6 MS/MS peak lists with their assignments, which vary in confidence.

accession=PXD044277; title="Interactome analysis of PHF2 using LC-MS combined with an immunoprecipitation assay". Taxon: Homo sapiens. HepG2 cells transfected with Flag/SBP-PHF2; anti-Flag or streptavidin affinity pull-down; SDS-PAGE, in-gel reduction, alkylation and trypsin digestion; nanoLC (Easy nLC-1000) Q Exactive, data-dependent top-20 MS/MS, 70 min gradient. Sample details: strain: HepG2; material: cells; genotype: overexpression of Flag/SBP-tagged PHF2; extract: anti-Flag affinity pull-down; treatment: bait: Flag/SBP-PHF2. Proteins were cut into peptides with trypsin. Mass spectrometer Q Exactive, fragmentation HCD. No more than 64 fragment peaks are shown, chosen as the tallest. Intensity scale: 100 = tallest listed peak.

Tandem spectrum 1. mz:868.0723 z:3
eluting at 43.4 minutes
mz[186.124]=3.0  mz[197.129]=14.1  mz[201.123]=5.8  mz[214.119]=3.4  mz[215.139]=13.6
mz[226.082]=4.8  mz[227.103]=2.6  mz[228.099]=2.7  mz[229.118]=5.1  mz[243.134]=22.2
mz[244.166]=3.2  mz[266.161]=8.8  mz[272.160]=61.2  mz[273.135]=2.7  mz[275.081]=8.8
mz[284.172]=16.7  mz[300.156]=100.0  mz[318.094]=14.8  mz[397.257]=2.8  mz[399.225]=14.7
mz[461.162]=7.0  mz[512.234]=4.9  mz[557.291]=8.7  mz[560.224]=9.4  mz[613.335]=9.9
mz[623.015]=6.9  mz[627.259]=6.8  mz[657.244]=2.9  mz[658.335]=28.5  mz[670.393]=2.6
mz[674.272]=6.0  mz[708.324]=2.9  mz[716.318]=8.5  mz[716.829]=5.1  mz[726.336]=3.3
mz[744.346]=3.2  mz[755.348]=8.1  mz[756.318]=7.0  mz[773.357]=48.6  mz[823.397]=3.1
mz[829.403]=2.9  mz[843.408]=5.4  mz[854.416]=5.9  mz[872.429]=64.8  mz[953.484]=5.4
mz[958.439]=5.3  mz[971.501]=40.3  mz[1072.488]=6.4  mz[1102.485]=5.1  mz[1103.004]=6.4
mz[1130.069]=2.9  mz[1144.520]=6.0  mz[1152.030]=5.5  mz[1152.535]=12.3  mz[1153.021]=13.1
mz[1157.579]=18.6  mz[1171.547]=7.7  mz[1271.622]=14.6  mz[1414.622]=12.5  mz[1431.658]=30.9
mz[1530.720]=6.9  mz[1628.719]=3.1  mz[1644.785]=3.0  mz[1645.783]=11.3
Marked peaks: 284.17 y2 +HK, 397.26 y3 +L, 557.29 y4 +C(cam), 658.34 y5 +T, 773.36 y6 +D, 872.43 y7 +V, 971.50 y8 +V, 1157.58 y9 +W, 1271.62 y10 +N, 1431.66 y11 +C(cam), 1530.72 y12 +V, 1644.79 y13 +N, 1102.49 y18²⁺, 1152.03 y19²⁺ +V, 300.16 b2 +(cam)-LE, 399.23 b3 +V, 716.32 b6 +SDD, 829.40 b7 +L, 958.44 b8 +E, 1072.49 b9 +N, 1171.55 b10 +V, 266.16 y2-H2O, 755.35 y6-H2O, 854.42 y7-H2O, 953.48 y8-H2O, 1414.62 y11-NH3, 272.16 a2, 186.12 int(NV-CO), 201.12 int(EV-CO), 214.12 int(NV), 215.14 int(LE-CO), 229.12 int(EV), 243.13 int(LE), 275.08 int(C(cam)N), 318.09 int(SDD), 461.16 int(C(cam)NW), 1152.54 y19²⁺ iso1
Best hit: (cam)-LEVSDDLENVC(cam)NWVVDTC(cam)LHK
Estimated confidence: low, 60%
Not ruled out: LE(cam)VSDDLENVC(cam)NWVVDTC(cam)LHK - very low, 15%
The doubt is over which residue is modified.

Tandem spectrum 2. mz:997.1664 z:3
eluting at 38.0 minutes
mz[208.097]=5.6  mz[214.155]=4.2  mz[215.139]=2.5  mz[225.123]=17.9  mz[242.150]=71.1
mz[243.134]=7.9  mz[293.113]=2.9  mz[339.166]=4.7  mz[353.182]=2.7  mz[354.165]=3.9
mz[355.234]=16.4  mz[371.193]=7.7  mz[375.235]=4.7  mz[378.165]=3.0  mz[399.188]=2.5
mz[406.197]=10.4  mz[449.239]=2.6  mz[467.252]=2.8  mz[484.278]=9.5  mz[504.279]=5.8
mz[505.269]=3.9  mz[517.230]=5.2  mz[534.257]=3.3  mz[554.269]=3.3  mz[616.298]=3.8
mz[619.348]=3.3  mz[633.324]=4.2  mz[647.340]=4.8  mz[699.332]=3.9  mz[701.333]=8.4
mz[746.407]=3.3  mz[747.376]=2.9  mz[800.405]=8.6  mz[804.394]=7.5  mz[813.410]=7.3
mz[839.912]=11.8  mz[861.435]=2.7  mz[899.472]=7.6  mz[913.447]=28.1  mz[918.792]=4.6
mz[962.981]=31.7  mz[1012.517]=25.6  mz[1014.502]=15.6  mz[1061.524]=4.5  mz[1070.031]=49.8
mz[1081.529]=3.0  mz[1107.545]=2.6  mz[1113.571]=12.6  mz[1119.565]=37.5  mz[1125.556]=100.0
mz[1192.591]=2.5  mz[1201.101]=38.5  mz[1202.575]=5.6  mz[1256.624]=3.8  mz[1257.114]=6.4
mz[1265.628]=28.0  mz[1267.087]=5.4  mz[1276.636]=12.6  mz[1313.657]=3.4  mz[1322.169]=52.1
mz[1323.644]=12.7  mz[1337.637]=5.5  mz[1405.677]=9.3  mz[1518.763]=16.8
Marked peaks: 375.24 y3 +TVR, 504.28 y4 +E, 633.32 y5 +E, 242.15 b2 +LQ, 355.23 b3 +L, 484.28 b4 +E, 647.34 b5 +Y, 746.41 b6 +V, 861.44 b7 +D, 1014.50 b17²⁺, 1113.57 b19²⁺ +TP, 616.30 y5-NH3, 225.12 b2-NH3, 467.25 b4-NH3, 214.16 a2, 619.35 a5, 353.18 int(QLE-H2O), 371.19 int(QLE), 378.17 int(YVD), 406.20 int(LEY), 505.27 int(LEYV), 534.26 int(QLEY)
Best hit: LQLEYVDVVFANRPD(cam)PNTPMEETVR
Estimated confidence: very low, 25%
Not ruled out: LQLEYVDVVFANRPDPNTPM(cam)EETVR - very low, 5%
The doubt is over which residue is modified.

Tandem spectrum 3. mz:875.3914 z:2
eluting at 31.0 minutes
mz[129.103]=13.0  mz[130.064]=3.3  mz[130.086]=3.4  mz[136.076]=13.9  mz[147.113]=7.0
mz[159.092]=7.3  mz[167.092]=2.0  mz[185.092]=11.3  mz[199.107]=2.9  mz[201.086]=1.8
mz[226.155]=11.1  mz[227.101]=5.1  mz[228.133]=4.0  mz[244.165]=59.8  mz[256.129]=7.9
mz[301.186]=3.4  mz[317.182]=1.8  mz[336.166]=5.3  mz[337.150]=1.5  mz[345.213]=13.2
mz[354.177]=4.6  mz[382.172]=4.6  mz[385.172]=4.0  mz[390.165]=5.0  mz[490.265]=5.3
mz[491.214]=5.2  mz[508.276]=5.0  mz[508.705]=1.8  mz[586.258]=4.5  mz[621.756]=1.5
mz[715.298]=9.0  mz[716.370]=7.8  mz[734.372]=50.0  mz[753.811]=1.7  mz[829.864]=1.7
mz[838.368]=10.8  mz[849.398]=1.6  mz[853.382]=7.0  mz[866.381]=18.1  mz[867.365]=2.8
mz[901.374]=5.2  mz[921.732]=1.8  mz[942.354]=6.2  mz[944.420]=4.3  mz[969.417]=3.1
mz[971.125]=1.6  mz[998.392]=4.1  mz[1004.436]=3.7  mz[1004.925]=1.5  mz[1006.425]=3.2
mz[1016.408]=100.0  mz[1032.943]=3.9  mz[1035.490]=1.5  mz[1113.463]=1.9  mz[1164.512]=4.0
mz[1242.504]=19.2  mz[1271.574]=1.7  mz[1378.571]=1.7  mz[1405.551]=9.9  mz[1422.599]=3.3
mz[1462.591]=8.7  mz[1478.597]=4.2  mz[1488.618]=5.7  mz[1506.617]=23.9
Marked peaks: 147.11 y1 +K, 244.17 y2 +P, 345.21 y3 +T, 508.28 y4 +Y, 734.37 y6 +PE, 849.40 y7 +D, 1035.49 y8 +W, 1164.51 y9 +E, 1422.60 y11 +EE, 586.26 b4, 715.30 b5 +E, 901.37 b6 +W, 1016.41 b7 +D, 508.71 b7²⁺, 1113.46 b8 +P, 1242.50 b9 +E, 621.76 b9²⁺, 1405.55 b10 +Y, 1506.62 b11 +T, 753.81 b11²⁺, 129.10 y1-H2O, 130.09 y1-NH3, 226.16 y2-H2O, 490.27 y4-H2O, 716.37 y6-H2O, 998.39 b7-H2O, 1488.62 b11-H2O, 866.38 prec-H2O²⁺, 199.11 int(TP), 227.10 int(PE), 390.17 int(PEY), 491.21 int(PEYT), 136.08 imm. Y, 159.09 imm. W
Best hit: (cam)-NREEEWDPEYTPK
Estimated confidence: low, 55%
Not ruled out: NRE(cam)EEWDPEYTPK - very low, 5%; NREE(cam)EWDPEYTPK - very low, 5%
The doubt is over which residue is modified.

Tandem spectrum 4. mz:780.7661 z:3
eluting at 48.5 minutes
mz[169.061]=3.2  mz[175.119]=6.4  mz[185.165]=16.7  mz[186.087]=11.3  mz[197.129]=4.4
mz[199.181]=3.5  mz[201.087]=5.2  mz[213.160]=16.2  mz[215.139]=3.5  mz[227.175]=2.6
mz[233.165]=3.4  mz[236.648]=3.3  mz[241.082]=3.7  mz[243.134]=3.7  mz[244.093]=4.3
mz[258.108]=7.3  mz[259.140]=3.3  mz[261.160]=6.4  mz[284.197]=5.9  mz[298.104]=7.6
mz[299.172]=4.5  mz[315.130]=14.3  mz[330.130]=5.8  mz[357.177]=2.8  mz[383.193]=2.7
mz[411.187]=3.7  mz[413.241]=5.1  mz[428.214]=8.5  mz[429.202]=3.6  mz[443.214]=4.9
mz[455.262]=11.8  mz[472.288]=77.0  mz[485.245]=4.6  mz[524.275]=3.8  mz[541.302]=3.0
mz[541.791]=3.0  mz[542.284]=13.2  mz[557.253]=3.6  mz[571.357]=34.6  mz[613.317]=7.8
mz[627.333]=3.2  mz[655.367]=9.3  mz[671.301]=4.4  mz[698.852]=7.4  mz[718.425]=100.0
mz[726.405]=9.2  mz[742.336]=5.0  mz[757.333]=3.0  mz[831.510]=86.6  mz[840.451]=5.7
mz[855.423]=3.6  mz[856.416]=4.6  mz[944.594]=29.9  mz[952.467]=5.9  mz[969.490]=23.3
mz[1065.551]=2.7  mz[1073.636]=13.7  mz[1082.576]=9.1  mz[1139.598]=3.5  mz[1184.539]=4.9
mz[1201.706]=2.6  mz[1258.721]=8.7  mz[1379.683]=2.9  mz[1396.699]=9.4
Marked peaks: no assignments
Best hit: unidentified

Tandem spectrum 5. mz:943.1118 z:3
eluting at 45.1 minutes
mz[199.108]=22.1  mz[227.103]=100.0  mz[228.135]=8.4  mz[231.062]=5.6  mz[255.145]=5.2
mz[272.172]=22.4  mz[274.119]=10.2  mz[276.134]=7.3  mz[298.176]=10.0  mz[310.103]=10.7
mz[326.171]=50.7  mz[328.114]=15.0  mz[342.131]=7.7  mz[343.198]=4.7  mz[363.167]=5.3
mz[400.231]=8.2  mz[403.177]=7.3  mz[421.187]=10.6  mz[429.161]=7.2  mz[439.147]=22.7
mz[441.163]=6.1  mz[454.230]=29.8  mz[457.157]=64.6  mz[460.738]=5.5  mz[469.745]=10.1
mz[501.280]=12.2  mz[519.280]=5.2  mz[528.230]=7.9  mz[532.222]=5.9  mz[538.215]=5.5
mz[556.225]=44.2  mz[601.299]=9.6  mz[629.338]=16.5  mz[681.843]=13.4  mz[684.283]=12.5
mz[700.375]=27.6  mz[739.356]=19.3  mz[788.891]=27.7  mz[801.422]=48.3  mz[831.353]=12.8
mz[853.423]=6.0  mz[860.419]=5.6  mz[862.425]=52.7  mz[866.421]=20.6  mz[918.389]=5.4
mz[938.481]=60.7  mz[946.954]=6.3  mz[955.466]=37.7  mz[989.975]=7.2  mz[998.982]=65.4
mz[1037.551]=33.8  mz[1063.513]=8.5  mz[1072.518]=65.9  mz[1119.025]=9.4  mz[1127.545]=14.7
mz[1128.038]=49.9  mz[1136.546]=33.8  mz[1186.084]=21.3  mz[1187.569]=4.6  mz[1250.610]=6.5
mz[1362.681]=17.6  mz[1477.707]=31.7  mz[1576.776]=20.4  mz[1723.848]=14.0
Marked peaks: 272.17 y2 +PR, 400.23 y3 +Q, 501.28 y4 +T, 629.34 y5 +Q, 700.38 y6 +A, 801.42 y7 +T, 938.48 y8 +H, 469.75 y8²⁺, 1037.55 y9 +V, 519.28 y9²⁺, 1362.68 y12 +D(-h2o)VE, 681.84 y12²⁺, 1477.71 y13 +D, 739.36 y13²⁺, 1576.78 y14 +V, 788.89 y14²⁺, 1723.85 y15 +F, 862.43 y15²⁺, 955.47 y16²⁺ +W, 998.98 y17²⁺ +S, 1072.52 y18²⁺ +F, 1136.55 y19²⁺ +Q, 1186.08 y20²⁺ +V, 1250.61 y21²⁺ +E, 866.42 y22³⁺ +P, 231.06 b2 +DD, 328.11 b3 +P, 457.16 b4 +E, 556.23 b5 +V, 684.28 b6 +Q, 831.35 b7 +F, 918.39 b8 +S, 255.15 y2-NH3, 460.74 y8-H2O²⁺, 853.42 y15-H2O²⁺, 946.95 y16-NH3²⁺, 989.98 y17-H2O²⁺, 1063.51 y18-H2O²⁺, 1127.55 y19-H2O²⁺, 1128.04 y19-NH3²⁺, 310.10 b3-H2O, 439.15 b4-H2O, 538.22 b5-H2O, 429.16 a4, 528.23 a5, 199.11 int(PE-CO), 227.10 int(PE), 228.14 int(VQ), 274.12 int(SW), 276.13 int(QF), 326.17 int(PEV), 342.13 int(DPE), 363.17 int(QFS), 403.18 int(FSW-H2O), 421.19 int(FSW), 441.16 int(DD(-h2o)VE), 454.23 int(PEVQ), 601.30 int(PEVQF)
Best hit: DDPEVQFSWFVDD(-h2o)VEVHTAQTQPR
Estimated confidence: moderate, 80%
Not ruled out: DDPEVQFSWFVDDVE(-h2o)VHTAQTQPR - very low, 10%
The doubt is over which residue is modified.

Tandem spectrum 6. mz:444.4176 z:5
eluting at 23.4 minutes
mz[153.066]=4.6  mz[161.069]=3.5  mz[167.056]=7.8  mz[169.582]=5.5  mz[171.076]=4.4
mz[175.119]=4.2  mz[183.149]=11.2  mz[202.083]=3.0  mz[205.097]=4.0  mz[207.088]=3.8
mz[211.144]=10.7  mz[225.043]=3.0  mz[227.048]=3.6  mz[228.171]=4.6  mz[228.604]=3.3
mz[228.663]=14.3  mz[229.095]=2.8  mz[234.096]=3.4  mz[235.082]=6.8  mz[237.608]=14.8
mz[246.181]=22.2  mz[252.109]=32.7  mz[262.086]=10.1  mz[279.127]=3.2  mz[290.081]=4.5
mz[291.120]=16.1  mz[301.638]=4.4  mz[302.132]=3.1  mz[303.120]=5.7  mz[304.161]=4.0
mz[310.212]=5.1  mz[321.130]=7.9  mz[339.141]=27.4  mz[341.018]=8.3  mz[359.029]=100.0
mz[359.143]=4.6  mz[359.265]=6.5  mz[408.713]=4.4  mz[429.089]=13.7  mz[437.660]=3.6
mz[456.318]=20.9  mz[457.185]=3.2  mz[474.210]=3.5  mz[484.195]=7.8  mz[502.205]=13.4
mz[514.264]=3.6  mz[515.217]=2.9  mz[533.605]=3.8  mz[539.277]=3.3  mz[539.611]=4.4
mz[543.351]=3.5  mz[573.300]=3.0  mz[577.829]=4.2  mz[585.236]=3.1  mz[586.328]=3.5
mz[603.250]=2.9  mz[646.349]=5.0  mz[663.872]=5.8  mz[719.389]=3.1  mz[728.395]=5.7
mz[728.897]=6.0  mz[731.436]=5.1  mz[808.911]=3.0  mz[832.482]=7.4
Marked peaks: 246.18 y2 +VK, 359.27 y3 +I, 456.32 y4 +P, 228.66 y4²⁺, 543.35 y5 +S, 731.44 y7 +ST, 832.48 y8 +T, 577.83 y10²⁺ +H(cam)K, 663.87 y12²⁺ +AT, 728.40 y13²⁺ +E, 539.28 y14³⁺ +C(cam), 252.11 b2 +HN, 339.14 b3 +S, 502.21 b4 +Y, 603.25 b5 +T, 302.13 b5²⁺, 228.17 y2-H2O, 719.39 y13-H2O²⁺, 234.10 b2-H2O, 235.08 b2-NH3, 321.13 b3-H2O, 161.07 b3-H2O²⁺, 484.20 b4-H2O, 585.24 b5-H2O, 437.66 b7-H2O²⁺, 474.21 a4, 183.15 int(PI-CO), 202.08 int(NS), 211.14 int(PI), 262.09 int(TC(cam)), 290.08 int(C(cam)E), 310.21 int(PIV), 539.61 y14³⁺ iso1, 728.90 y13²⁺ iso1
Best hit: HNSYTC(cam)EATH(cam)KTSTSPIVK
Estimated confidence: low, 50%
Not ruled out: HNSYTC(cam)EATHK(cam)TSTSPIVK - very low, 25%
The doubt is over which residue is modified.